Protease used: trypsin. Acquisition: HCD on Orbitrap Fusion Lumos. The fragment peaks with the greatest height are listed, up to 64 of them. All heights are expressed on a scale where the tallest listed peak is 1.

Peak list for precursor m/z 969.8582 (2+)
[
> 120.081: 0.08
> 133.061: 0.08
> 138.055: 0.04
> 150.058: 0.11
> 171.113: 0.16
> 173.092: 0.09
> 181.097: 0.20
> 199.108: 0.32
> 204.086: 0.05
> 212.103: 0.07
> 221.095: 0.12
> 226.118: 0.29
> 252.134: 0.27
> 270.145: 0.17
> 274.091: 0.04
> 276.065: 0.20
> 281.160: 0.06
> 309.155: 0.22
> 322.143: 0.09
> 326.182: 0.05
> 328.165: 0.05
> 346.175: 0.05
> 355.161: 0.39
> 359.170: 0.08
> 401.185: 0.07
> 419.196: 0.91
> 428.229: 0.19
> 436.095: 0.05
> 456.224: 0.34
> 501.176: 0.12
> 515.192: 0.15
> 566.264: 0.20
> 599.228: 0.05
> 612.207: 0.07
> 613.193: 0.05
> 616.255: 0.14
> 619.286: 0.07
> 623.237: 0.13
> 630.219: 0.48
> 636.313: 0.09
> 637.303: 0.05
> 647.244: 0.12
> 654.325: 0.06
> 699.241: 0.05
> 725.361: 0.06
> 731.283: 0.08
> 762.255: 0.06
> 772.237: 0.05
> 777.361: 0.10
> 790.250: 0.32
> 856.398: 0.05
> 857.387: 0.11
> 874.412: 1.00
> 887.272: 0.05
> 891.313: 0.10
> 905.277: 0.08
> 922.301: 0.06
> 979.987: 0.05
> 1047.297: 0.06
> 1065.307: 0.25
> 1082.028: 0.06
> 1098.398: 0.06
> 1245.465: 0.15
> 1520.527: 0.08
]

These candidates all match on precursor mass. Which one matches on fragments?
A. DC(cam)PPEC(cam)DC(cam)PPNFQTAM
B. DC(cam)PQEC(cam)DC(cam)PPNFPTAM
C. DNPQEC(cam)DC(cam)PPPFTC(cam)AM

Answer: B
Series b and y, matched ions: 4 for A, 14 for B and 2 for C.

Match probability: 99%
Peaks accounted for:
150.058: y1
221.095: y2
322.143: y3
419.196: y4
566.264: y5
777.361: y7
874.412: y8
276.065: b2
501.176: b4
630.219: b5
790.250: b6
905.277: b7
1065.307: b8
1520.527: b12
401.185: y4-H2O
856.398: y8-H2O
857.387: y8-NH3
612.207: b5-H2O
613.193: b5-NH3
772.237: b6-H2O
887.272: b7-H2O
1047.297: b8-H2O
762.255: a6
171.113: internal-PT-CO
173.092: internal-TA
181.097: internal-PT-H2O
199.108: internal-PT
212.103: internal-PN
226.118: internal-PQ
252.134: internal-PTA-H2O
270.145: internal-PTA
309.155: internal-PPN
328.165: internal-FPT-H2O
346.175: internal-FPT
355.161: internal-PQE
359.170: internal-PNF
436.095: internal-C(cam)DC(cam)
456.224: internal-PPNF
515.192: internal-C(cam)PQE
654.325: internal-PPNFPT
120.081: immonium F